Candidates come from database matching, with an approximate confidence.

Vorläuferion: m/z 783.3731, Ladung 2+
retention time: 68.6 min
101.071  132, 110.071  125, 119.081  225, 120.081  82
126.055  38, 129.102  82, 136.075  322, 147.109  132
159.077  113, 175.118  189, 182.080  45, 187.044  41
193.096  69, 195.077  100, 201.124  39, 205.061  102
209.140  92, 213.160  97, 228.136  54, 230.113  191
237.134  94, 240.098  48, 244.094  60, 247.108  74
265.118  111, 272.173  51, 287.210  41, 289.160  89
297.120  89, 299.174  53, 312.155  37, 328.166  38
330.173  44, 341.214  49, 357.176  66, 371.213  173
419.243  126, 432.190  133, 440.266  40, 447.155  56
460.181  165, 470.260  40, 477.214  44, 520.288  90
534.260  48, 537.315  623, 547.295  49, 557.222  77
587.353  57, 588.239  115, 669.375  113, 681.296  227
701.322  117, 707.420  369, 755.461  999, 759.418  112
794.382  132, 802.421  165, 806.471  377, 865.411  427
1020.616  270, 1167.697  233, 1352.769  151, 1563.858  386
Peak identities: y1 (175.118); y2 (289.160); y5 (681.296); y6 (794.382); y7 (865.411); b2 (240.098); b3 (297.120); b4 (460.181); b5 (588.239); b6 (701.322); a4 (432.190); immonium Q (101.071); immonium Y (136.075)
Candidates:
- (-17.03)-QQGYQIAIYNDNR	0.99
Elemental formula: C68H100N20O23; Theoretical neutral mass: 1564.7270 Da; Precursor mass error: +3.0 ppm; Share of listed intensity explained: 24%; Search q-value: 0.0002; Protein match: Vitellogenin (EOD39_12989, A0A662YPP2); Location: 1180-1192

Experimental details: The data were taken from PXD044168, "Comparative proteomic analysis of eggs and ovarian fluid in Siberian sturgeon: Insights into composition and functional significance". Sample source (organism): Acipenser baerii. Digested with trypsin. Tandem mass spectra were obtained on Orbitrap Exploris 480.